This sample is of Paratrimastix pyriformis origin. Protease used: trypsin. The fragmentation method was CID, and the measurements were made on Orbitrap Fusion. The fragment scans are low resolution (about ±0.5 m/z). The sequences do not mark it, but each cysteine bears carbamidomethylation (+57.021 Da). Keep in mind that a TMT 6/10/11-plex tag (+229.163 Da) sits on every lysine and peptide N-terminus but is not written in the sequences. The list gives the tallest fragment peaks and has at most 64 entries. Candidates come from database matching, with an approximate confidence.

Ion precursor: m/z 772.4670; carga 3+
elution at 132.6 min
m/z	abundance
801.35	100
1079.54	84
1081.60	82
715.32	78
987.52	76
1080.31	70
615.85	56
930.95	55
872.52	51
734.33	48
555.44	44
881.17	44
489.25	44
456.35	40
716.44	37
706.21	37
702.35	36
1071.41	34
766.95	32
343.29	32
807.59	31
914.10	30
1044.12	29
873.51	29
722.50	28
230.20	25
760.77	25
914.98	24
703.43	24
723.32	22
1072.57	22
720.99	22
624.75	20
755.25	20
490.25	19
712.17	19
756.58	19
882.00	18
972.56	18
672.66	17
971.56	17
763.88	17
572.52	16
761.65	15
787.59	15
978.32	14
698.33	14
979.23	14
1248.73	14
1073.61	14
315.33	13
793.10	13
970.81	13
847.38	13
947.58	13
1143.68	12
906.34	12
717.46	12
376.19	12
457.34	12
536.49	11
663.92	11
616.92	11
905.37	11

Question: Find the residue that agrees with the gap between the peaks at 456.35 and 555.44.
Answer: They sit 99.09 apart, and that matches valine (V) (residue mass 99.07).

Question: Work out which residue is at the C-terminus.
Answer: Arginine, i.e. R.

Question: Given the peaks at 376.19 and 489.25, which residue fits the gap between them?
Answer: The peaks are 113.06 apart, matching leucine or isoleucine (L/I) with residue mass 113.08.

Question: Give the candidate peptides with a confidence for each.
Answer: LLVFAVVNSAKPELSNR
Probability: 99%

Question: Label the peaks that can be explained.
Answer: a1 (315.33), b1 (343.29), y3 (376.19), b2 (456.35), b2 iso1 (457.34), y4 (489.25), y4 iso1 (490.25), b3 (555.44), y8(2+) (572.52), y9(2+) (615.85), y10-H2O(2+) (663.92), y6-NH3 (698.33), b4 (702.35), y6 (715.32), y6 iso1 (716.44), y11(2+) (722.50), b11(2+) (801.35), y13(2+) (807.59), b6 (872.52), b6 iso1 (873.51), y14(2+) (881.17), b13(2+) (914.10), y15(2+) (930.95), b14(2+) (970.81), b7 (971.56), y16(2+) (987.52), b16(2+) (1071.41), y7 (1072.57), y7 iso1 (1073.61), y8 (1143.68)